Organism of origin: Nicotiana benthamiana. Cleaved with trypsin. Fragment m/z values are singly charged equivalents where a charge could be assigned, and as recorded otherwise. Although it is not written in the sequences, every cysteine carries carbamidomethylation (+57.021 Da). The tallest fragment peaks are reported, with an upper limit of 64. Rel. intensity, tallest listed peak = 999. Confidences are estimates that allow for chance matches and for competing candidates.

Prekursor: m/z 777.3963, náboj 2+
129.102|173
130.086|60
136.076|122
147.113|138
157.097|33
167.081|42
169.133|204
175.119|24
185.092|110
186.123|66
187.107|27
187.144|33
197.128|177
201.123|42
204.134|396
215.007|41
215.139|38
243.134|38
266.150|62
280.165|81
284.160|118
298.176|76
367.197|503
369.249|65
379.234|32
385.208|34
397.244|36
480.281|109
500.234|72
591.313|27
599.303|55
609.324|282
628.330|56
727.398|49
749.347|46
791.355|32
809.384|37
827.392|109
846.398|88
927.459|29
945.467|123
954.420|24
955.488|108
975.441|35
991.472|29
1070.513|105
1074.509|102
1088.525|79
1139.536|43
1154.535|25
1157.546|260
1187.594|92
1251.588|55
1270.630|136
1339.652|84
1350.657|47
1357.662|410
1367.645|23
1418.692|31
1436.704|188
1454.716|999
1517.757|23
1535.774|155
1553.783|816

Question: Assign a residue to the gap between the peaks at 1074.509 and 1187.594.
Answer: For a gap of 113.085, the match is leucine or isoleucine (L/I), with residue mass 113.084.

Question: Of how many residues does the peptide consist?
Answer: The peptide is 13 residues long.

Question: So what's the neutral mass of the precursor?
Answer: The neutral mass is 1552.778 Da, from (m/z − 1.00728) × 2.

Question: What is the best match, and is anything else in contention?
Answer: VPSLSDKW(diox)EIYGK
Confidence in the match: fairly high

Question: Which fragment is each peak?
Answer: 129.102 is y1-H2O, 130.086 is y1-NH3, 136.076 is imm. Y, 147.113 is y1, 157.097 is internal PS-CO, 167.081 is internal PS-H2O, 169.133 is a2, 185.092 is internal PS, 186.123 is y2-H2O, 187.107 is y2-NH3, 197.128 is b2, 201.123 is internal SL, 204.134 is y2, 215.139 is internal EI-CO, 243.134 is internal EI, 266.150 is b3-H2O, 280.165 is internal PSL-H2O, 284.160 is b3, 298.176 is internal PSL, 367.197 is y3, 369.249 is a4, 379.234 is b4-H2O, 385.208 is internal PSLS, 397.244 is b4, 480.281 is y4, 500.234 is internal PSLSD, 591.313 is y5-H2O, 599.303 is b6, 609.324 is y5, 628.330 is internal PSLSDK, 727.398 is b7, 809.384 is y6-H2O, 827.392 is y6, 927.459 is b8-H2O, 945.467 is b8, 955.488 is y7, 1070.513 is y8, 1074.509 is b9, 1139.536 is y9-H2O, 1157.546 is y9, 1187.594 is b10, 1270.630 is y10, 1339.652 is y11-H2O, 1350.657 is b11, 1357.662 is y11, 1436.704 is y12-H2O, 1454.716 is y12, 1553.783 is parent

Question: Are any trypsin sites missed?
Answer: 1; cleavage was missed after K7.

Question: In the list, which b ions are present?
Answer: b2, b3, b4, b6, b7, b8, b9, b10 and b11.